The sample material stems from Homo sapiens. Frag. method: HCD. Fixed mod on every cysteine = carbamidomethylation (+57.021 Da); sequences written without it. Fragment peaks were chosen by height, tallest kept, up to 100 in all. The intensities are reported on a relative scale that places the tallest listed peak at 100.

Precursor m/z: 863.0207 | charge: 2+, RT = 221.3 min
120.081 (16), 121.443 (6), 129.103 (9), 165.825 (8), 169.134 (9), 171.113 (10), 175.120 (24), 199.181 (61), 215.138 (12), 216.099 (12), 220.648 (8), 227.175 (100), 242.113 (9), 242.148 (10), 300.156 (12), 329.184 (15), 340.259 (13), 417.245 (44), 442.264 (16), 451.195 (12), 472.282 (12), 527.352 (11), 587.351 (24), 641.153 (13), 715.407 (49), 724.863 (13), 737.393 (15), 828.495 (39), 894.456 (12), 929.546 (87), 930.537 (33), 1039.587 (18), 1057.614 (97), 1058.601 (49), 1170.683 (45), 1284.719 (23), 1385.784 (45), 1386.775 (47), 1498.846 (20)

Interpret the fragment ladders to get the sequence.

Precursor at m/z 863.0207 and 2+, hence neutral mass 1724.027 Da.

The y series is read from the C-terminus and starts from water plus a proton (19.018):
y1 175.120: +156.102 = R
y3 417.245: +242.125 = a mass that would fit E + L/I, or K + N
y5 587.351: +170.106 = a mass that would fit A + V, or G + L/I
y6 715.407: +128.056 = Q
y7 828.495: +113.088 = L/I
y8 929.546: +101.051 = T
y9 1057.614: +128.068 = Q
y10 1170.683: +113.069 = L/I
y11 1284.719: +114.036 = N
y12 1385.784: +101.065 = T
The whole peptide (MH+) lies 339.25 above the last y ion, matching a gap that this step does not resolve

b series read N-terminus first; origin at a proton (1.007):
b2 227.175: +226.168 = possibly L/I + L/I
b3 340.259: +113.084 = L/I

What the steps support is {226.168}LTNLQTLQ{170.106}{242.125}R; they leave the rest open. Read L as L or I.

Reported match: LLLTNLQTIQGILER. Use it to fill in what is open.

LL weighs 226.168, for the gap of 226.168.
GI weighs 170.106, for the gap of 170.106.
LE weighs 242.127, for the gap of 242.125.
Calculated mass 1724.020 Da; observed 1724.027 Da.

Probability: 99%
Peak annotations:
  227.175 b2
  1057.614 y9
  929.546 y8
  199.181 a2
  715.407 y6
  1386.775 y12 isotope
  1170.683 y10
  1385.784 y12
  417.245 y3
  828.495 y7
  587.351 y5
  175.120 y1
  1284.719 y11
  1498.846 y13
  1039.587 y9-H2O
  442.264 int. LLTN
  329.184 int. LTN
  340.259 b3
  216.099 int. TN
  215.138 int. LT
  171.113 int. GI
  242.148 int. LQ